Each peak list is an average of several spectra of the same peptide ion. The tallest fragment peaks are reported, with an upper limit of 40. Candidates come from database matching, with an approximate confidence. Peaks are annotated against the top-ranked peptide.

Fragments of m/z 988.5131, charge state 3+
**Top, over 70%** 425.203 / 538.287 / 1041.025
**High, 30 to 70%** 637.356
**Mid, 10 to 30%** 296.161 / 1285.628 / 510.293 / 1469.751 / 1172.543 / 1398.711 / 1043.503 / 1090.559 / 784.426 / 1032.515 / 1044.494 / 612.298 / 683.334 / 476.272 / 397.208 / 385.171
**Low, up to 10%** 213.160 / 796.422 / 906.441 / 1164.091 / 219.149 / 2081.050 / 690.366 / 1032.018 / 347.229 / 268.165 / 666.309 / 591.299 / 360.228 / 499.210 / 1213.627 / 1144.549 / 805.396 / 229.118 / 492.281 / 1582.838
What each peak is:
m/z 347.229: y(3)
m/z 476.272: y(4)
m/z 591.299: y(5)
m/z 690.366: y(6)
m/z 805.396: y(7)
m/z 906.441: y(8)
m/z 1043.503: y(9)
m/z 1172.543: y(10)
m/z 1285.628: y(11)
m/z 1398.711: y(12)
m/z 1469.751: y(13)
m/z 1582.838: y(14)
m/z 2081.050: y(19)
m/z 1041.025: y(19) 2+
m/z 1090.559: y(20) 2+
m/z 1164.091: y(21) 2+
m/z 1213.627: y(22) 2+
m/z 296.161: b(3)
m/z 425.203: b(4)
m/z 538.287: b(5)
m/z 637.356: b(6)
m/z 784.426: b(7)
m/z 1032.018: y(19)-H2O 2+
m/z 1032.515: y(19)-NH3 2+
m/z 268.165: a(3)
m/z 397.208: a(4)
m/z 510.293: a(5)
m/z 213.160: internal IV
m/z 360.228: internal IVF
m/z 385.171: internal PTGE
m/z 499.210: internal PTGEN
m/z 612.298: internal PTGENL
m/z 1044.494: y(9) 13C
Suggested sequence: Q(pyro)IAEIVFVPTGENLAIIEHTDVDESLK
ID confidence: very high
Elemental formula: C133H211N31O45; Share of listed intensity explained: 93%

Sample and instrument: Sampled organism(s): Escherichia coli. The peptide ions were fragmented by HCD.